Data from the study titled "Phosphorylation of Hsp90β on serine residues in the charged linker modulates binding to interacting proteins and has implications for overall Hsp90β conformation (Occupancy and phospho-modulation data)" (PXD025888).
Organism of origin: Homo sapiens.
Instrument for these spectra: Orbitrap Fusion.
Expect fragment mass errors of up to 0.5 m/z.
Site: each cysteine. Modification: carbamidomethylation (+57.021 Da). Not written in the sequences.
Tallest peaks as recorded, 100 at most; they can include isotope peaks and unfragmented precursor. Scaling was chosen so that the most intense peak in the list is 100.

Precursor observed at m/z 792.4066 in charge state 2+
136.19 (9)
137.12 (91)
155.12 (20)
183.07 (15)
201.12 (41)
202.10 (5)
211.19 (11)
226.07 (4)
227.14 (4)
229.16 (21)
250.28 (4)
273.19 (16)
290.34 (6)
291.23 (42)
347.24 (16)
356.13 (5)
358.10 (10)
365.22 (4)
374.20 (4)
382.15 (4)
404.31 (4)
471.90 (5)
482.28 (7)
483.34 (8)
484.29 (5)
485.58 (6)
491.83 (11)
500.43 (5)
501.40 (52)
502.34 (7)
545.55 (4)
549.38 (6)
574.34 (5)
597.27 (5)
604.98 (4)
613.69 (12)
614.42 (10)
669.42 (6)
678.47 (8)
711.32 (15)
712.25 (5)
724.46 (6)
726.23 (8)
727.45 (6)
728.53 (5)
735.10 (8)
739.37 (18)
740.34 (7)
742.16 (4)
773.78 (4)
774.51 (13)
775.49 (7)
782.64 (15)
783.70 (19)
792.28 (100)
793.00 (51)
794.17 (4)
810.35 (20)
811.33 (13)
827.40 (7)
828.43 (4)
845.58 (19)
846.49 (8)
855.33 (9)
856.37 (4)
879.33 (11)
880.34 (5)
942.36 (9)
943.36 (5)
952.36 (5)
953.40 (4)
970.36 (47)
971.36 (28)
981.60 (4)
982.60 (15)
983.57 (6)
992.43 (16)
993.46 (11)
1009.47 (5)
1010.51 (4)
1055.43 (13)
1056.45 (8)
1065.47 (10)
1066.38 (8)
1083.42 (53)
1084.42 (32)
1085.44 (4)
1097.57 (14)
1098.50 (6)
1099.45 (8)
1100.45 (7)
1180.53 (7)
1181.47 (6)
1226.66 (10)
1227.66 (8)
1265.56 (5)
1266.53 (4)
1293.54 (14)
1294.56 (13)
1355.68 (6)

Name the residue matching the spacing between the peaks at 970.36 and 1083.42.
The distance between the peaks is 113.06, which fits the residue mass of leucine or isoleucine (L/I), 113.08.

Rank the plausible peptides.
DLEEDHACIPIK[+8.0142]K[+8.0142]
Match confidence: near certain

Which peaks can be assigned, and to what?
137.12 y1-H2O, 1083.42 b9, 501.40 y4, 970.36 b8, 291.23 y2, 201.12 a2, 1084.42 b9 13C, 971.36 b8 13C, 229.16 b2, 810.35 b7, 155.12 y1, 845.58 y7, 783.70 precursor-H2O++, 739.37 b6, 273.19 y2-H2O, 711.32 a6, 982.60 y8, 1293.54 b11, 1097.57 y9, 1055.43 a9, 774.51 y6, 1294.56 b11 13C, 811.33 b7 13C, 211.19 b2-H2O, 491.83 y8++, 614.42 y5, 1226.66 y10, 1065.47 b9-H2O, 358.10 b3, 942.36 a8, 1227.66 y10 13C, 846.49 y7 13C, 1066.38 b9-H2O 13C, 483.34 y4-H2O, 678.47 y11++, 735.10 y12++, 1180.53 b10, 502.34 y4 13C, 775.49 y6 13C, 740.34 b6 13C, 1098.50 y9 13C, 983.57 y8 13C, 1355.68 y11, 1181.47 b10 13C, 549.38 y9++, 1265.56 a11, 574.34 a5, 952.36 b8-H2O, 404.31 y3

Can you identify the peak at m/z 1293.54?
m/z 1293.54, ion b11, the first 11 residues (DLEEDHACIPI), charge 1+.

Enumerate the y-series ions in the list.
y1, y2, y3, y4, y5, y6, y7, y8, y9, y10, y11 and y12.